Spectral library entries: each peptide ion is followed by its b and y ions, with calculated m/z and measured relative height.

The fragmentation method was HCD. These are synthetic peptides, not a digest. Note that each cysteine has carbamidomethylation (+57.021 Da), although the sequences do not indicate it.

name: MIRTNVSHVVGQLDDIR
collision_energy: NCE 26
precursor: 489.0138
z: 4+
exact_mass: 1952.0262
mz_values: [175.119, 201.120, 202.119, 245.132, 259.632, 288.203, 316.174, 346.855, 379.878, 398.885, 403.230, 441.571, 470.245, 518.257, 519.779, 569.313, 570.308, 597.824, 608.003, 616.324, 631.341, 661.854, 715.392, 718.396, 802.424, 816.421, 939.483]
intensity_values: [9, 5, 1, 1, 6, 74, 9, 2, 2, 2, 43, 2, 53, 94, 56, 36, 8, 44, 7, 5, 39, 100, 2, 6, 6, 6, 7]
ion: ["y1", "b3^2", "y3^2", "b2", "y4^2", "y2", "y5^2", "b9^3", "b10^3", "b11^3", "y3", "b12^3", "b8^2", "y4", "b9^2", "b10^2", "y15^3", "b11^2", "y16^3", "b5", "y5", "b12^2", "b6", "b13^2", "b7", "y7", "b8"]

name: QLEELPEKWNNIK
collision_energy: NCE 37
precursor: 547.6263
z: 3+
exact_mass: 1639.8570
mz_values: [147.113, 242.150, 260.197, 371.193, 374.240, 401.732, 488.283, 514.780, 571.322, 577.298, 635.843, 674.362, 700.364, 802.457, 931.500, 1028.552, 1141.636]
intensity_values: [36, 5, 12, 2, 11, 10, 25, 100, 14, 2, 2, 47, 5, 29, 18, 34, 2]
ion: ["y1", "b2", "y2", "b3", "y3", "y6^2", "y4", "y8^2", "y9^2", "b9^2", "y10^2", "y5", "y11^2", "y6", "y7", "y8", "y9"]

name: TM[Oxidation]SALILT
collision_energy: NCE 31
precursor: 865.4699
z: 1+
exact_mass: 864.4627
mz_values: [233.150, 249.090, 336.122, 407.159, 520.244, 633.328, 746.412]
intensity_values: [8, 42, 34, 83, 100, 40, 8]
ion: ["y2", "b2", "b3", "b4", "b5", "b6", "b7"]

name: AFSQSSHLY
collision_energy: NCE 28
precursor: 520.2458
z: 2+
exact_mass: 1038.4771
mz_values: [182.081, 219.113, 295.165, 306.145, 367.677, 373.167, 411.193, 429.709, 432.224, 484.727, 519.256, 606.288, 734.347, 745.326, 821.379, 858.410, 968.447]
intensity_values: [8, 47, 6, 8, 3, 1, 11, 1, 10, 10, 9, 34, 12, 2, 100, 2, 3]
ion: ["y1", "b2", "y2", "b3", "y6^2", "b7^2", "y7^2", "b8^2", "y3", "y8^2", "y4", "y5", "y6", "b7", "y7", "b8", "y8"]

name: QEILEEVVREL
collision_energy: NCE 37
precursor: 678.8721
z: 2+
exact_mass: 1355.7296
mz_values: [132.102, 258.108, 261.145, 371.193, 417.246, 484.277, 516.314, 613.319, 615.382, 742.362, 744.425, 873.468, 986.552, 1099.636, 1228.678]
intensity_values: [3, 44, 1, 17, 19, 4, 23, 14, 34, 4, 64, 100, 95, 53, 8]
ion: ["y1", "b2", "y2", "b3", "y3", "b4", "y4", "b5", "y5", "b6", "y6", "y7", "y8", "y9", "y10"]

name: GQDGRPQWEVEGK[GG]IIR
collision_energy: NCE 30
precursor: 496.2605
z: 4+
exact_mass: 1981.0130
mz_values: [175.119, 186.087, 288.203, 301.114, 322.216, 350.727, 401.287, 415.248, 463.217, 464.782, 490.268, 514.237, 527.739, 542.302, 561.309, 577.273, 599.652, 603.308, 622.343, 641.794, 643.425, 670.305, 700.446, 734.899, 739.348, 829.489, 928.557, 1057.600]
intensity_values: [43, 61, 46, 6, 17, 27, 79, 9, 3, 21, 3, 5, 7, 5, 10, 7, 30, 3, 6, 3, 23, 7, 100, 5, 3, 93, 48, 11]
ion: ["y1", "b2", "y2", "b3", "y4^2", "y5^2", "y3", "y6^2", "b8^2", "y7^2", "y11^3", "b5", "b9^2", "y12^3", "y13^3", "b10^2", "y14^3", "b15^3", "y9^2", "b11^2", "y4", "b12^2", "y5", "y11^2", "b7", "y6", "y7", "y8"]

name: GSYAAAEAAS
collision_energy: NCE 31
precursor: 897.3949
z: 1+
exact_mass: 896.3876
mz_values: [308.124, 379.161, 450.198, 521.235, 650.278, 721.315]
intensity_values: [48, 97, 100, 59, 55, 72]
ion: ["b3", "b4", "b5", "b6", "b7", "b8"]